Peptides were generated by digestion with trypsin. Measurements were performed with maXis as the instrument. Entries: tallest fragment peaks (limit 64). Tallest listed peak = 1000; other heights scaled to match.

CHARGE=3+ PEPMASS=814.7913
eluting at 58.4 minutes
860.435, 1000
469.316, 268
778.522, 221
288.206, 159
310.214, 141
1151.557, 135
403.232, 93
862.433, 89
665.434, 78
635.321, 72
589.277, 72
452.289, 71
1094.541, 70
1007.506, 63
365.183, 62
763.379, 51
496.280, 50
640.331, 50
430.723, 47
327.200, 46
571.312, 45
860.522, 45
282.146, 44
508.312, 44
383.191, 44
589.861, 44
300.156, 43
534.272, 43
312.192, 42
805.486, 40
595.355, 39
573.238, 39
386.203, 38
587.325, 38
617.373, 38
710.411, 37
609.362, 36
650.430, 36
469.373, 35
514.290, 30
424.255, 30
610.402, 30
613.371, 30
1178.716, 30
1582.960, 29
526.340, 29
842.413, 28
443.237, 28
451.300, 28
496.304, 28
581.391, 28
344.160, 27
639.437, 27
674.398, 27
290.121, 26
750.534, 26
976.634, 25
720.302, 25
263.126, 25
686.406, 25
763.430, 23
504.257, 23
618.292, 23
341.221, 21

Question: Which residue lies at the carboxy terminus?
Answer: Arginine, R.

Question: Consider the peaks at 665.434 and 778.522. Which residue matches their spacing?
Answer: Gap: 113.088 | Match: leucine or isoleucine (L/I) | Residue mass: 113.084

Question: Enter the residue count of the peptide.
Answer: A total of 22 residues.

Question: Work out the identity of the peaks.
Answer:
288.206  y2
403.232  y3
534.272  y4
635.321  y5
763.379  y6
860.435  y7
430.723  y7²⁺
1007.506  y8
504.257  y8²⁺
1094.541  y9
1151.557  y10
469.316  b4
665.434  b6
778.522  b7
976.634  b9
1178.716  b11
589.861  b11²⁺
386.203  y3-NH3
618.292  y5-NH3
842.413  y7-H2O
451.300  b4-H2O
452.289  b4-NH3
282.146  internal-PTT-H2O
300.156  internal-PTT
310.214  internal-LPV
312.192  internal-LPT
341.221  internal-LNL
424.255  internal-NLPV
508.312  internal-PVLPT
514.290  internal-PTTTI
571.312  internal-PTTTIG
573.238  internal-PQTMD
609.362  internal-PVLPTT

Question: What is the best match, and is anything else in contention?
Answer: KLNLPVLPTTTIGSFPQTMDLR, probability 99%